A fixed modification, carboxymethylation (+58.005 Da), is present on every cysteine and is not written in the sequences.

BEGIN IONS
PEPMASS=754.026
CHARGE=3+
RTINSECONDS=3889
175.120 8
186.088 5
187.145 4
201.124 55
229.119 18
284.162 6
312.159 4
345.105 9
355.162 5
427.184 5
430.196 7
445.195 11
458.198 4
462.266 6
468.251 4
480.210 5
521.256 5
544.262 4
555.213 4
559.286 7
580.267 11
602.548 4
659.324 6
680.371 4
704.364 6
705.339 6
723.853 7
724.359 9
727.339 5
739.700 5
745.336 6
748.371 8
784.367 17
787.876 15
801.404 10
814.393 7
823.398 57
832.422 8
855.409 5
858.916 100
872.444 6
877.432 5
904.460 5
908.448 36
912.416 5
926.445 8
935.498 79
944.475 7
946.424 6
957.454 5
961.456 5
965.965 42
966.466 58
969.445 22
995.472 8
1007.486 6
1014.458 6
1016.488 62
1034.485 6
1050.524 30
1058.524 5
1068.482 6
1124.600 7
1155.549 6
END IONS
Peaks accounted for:
y16++	858.916
y19++	1016.488
y18++ isotope	966.466
y15++	823.398
a2+	201.124
y18++	965.965
y17++	908.448
b2+	229.119
y14++	787.876
b4+	445.195
y13++ isotope	724.359
y8+	832.422
y1+	175.120
y13++	723.853
b8+	814.393
y10++	559.286
b20-H2O++	1034.485
y12++	659.324
y6+	704.364
y19-H2O++	1007.486
y18-NH3++	957.454
y9+	961.456
b4-H2O+	427.184
b3-H2O+	312.159
b5+	544.262
Interpretation: DLTDVAAQEAEREGATEEAVR - firm
Modified residues: none
Molecular formula: C91H150N28O39
Monoisotopic mass: 2259.0615 Da
Matched intensity: 61%
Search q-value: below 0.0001
Protein match: Methylthioribose-1-phosphate isomerase (MRI1, A0A8D1Q6A0)
Organism: Sus scrofa
Measured neutral mass: 2259.056 Da
Residues whose order the peaks leave open: D1-L2, A10-E11, G14-A15, T16-V20
Looks chimeric with: GGDDLDPNYVLSSR [z=2] - b4+ 345.105, y4+ 462.266, y8+ 935.498, y9+ 1050.524

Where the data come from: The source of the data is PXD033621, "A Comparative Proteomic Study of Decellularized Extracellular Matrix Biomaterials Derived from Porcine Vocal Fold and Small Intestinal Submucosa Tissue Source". Taxon: Sus scrofa. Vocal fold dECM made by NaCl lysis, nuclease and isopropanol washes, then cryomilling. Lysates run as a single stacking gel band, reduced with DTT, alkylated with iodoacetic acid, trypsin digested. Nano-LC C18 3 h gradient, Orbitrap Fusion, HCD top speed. Recorded for this sample: material: vocal fold; treatment: decellularized. Digestion of the proteins employed trypsin. Which instrument? Orbitrap Fusion.